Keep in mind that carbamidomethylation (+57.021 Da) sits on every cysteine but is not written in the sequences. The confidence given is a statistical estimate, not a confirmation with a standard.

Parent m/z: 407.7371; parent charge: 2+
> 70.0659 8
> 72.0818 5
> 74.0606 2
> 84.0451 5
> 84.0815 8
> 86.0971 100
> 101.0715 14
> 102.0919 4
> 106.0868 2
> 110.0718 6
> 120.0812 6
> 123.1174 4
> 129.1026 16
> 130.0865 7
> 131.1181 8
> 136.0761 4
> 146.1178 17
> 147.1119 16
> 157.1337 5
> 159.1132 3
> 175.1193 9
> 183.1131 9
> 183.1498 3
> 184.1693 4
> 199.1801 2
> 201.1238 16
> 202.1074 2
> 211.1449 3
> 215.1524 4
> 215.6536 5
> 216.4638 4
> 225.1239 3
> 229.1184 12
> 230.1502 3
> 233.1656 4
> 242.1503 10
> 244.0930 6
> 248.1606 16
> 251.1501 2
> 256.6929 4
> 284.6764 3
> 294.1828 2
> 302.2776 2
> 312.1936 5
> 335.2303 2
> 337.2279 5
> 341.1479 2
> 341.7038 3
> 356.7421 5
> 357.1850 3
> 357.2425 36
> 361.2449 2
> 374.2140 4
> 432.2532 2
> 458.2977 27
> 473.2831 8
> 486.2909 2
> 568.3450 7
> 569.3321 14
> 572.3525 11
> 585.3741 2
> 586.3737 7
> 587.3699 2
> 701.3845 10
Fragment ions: 147.1119 = y(1) +K | 248.1606 = y(2) +T | 361.2449 = y(3) +L | 458.2977 = y(4) +P | 701.3845 = y(6) +DQ | 229.1184 = b(2) +LD | 129.1026 = y(1)-H2O | 130.0865 = y(1)-NH3 | 230.1502 = y(2)-H2O | 568.3450 = y(5)-H2O | 569.3321 = y(5)-NH3 | 284.6764 = y(5)-H2O++ | 201.1238 = a(2) | 183.1498 = PL-CO internal | 211.1449 = PL internal | 244.0930 = DQ internal | 294.1828 = PLT-H2O internal | 312.1936 = PLT internal | 341.1479 = DQP internal | 70.0659 = immonium P | 74.0606 = immonium T | 84.0451 = immonium Q-NH3 | 84.0815 = immonium K-NH3 | 86.0971 = immonium L/I | 101.0715 = immonium Q
Possible peptides:
1) LDQPLTK [99%]
Chemical formula: C36H63N9O12
Calculated monoisotopic mass: 813.4596 Da
Error: +0.0 ppm
Intensity explained: 58%
Bonds covered: 6 of 6
From protein: Cytochrome f (petA, D1J7B1)
Residues: 253-259
Organism: Ectocarpus siliculosus
Observed mass: 813.460 Da
Residues the ladder does not order: none

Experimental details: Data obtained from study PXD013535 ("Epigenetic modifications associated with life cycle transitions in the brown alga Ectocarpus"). Species: Ectocarpus siliculosus. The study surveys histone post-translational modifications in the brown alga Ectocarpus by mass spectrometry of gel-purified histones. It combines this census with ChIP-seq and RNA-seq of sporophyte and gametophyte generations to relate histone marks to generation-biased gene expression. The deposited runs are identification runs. Recorded for this sample: strain: Ec32; material: histones from isolated nuclei; extract: acid-extracted histones, SDS-PAGE gel band, protease digest. Cleaved with trypsin. Acquired on Q Exactive HF-X with HCD.